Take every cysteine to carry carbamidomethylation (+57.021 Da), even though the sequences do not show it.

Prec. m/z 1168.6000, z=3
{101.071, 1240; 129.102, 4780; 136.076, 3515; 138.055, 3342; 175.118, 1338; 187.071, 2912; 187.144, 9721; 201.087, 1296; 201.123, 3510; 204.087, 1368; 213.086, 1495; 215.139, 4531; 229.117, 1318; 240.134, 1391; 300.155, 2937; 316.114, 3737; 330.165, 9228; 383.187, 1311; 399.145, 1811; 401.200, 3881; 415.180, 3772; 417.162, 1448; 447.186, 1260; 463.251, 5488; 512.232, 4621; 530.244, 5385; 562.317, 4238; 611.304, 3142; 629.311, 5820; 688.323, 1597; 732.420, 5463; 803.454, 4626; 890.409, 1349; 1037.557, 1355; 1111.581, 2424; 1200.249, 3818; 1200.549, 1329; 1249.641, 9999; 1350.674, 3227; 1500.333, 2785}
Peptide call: TLDAEVVEKPAKEETVVENATPDYAAGLVSTQK selected as M+1
Match probability: 90%
Molecular formula: C152H248N38O56 | Calculated mass: 3501.7726 Da | Share of listed intensity explained: 83% | Bonds covered: 12 of 32 | From protein: Negative elongation factor A (NELFA, Q9H3P2) | Order not fixed by the main ion series: T1-L2, V7-A20, P22-D23, Y24-A25, G27-L28, S30-K33
Marked peaks:
101.071,imm(Q)
129.102,y1-H2O
136.076,imm(Y)
187.071,internal DA
187.144,a2
201.087,internal AE
201.123,internal TV
213.086,internal PD
215.139,b2
229.117,internal LD
300.155,internal LDA
316.114,internal DAE
330.165,b3
383.187,b4-H2O
401.200,b4
415.180,internal DAEV
447.186,internal PDYA
463.251,y4
512.232,b5-H2O
530.244,b5
562.317,y5
611.304,b6-H2O
629.311,b6
732.420,y7
803.454,y8
1037.557,y10
1249.641,y12
1350.674,y13

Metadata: Taxonomy: Homo sapiens. Conditions of this sample: material: peripheral blood mononuclear cells; treatment: inflammatory stimulation plus dexamethasone; extract: nuclear proteins; method: Q Exactive LC-MS/MS. The peptides come from proteins digested with trypsin. Which fragmentation method? HCD.